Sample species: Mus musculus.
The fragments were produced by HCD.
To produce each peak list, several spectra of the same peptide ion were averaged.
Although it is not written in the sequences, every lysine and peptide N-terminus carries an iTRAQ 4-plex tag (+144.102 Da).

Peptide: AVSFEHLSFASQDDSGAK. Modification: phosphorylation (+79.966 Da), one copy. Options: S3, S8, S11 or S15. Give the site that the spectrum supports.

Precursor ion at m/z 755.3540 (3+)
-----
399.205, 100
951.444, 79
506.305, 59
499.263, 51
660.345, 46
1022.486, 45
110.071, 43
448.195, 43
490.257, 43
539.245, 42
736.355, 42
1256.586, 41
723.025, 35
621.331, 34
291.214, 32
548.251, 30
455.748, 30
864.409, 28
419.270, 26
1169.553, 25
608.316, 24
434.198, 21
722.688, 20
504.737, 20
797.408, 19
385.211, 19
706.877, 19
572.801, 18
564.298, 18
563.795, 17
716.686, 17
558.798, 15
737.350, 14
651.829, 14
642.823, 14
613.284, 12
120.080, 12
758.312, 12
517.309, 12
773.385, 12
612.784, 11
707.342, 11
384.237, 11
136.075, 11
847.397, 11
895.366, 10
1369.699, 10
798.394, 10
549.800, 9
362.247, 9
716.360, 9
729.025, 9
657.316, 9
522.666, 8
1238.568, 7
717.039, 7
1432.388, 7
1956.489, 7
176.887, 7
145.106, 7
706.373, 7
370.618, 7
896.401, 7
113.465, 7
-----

The assignment to S3 agrees with b6++ at 448.195, b7++ at 504.737 and y11+ at 1256.586, while the assignment to S8 does not. What is seen for b6++ at 448.195, y8+ at 951.444 and y9+ at 1022.486 fits S3 and does not fit S11. y4+ at 506.305, y8+ at 951.444 and y9+ at 1022.486 will fit S3 but will not fit S15. Site: S3. Peptide: AVS(ph)FEHLSFASQDDSGAK.

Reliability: 0.99
Ion assignments: y1+ (291.21); y2+ (362.25); y3+ (419.27); y4+ (506.31); y5+ (621.33); y6+ (736.36); y7+ (864.41); y8+ (951.44); y9+ (1022.49); y10+ (1169.55); y11+ (1256.59); b5+ (758.31); b6+ (895.37); b6++ (448.20); b7++ (504.74); b8++ (548.25); b10++ (657.32); y7-NH3+ (847.40); y11-H2O+ (1238.57); b3-H3PO4+ (384.24); b5-H3PO4+ (660.35); b6-H3PO4+ (797.41); b6-H3PO4++ (399.21); b7-H3PO4++ (455.75); b8-H3PO4++ (499.26); b8-H2O++ (539.25); b9-H3PO4++ (572.80); b9-H2O++ (612.78); b10-H3PO4++ (608.32); b11-H3PO4++ (651.83); b13-H3PO4++ (773.39); prec-H3PO4+++ (722.69); internal FASQ (434.20); Imm-H (110.07); Imm-F (120.08); whole tag (145.11); b9-H2O++ iso1 (613.28); prec-H3PO4+++ iso1 (723.03); y6+ iso1 (737.35)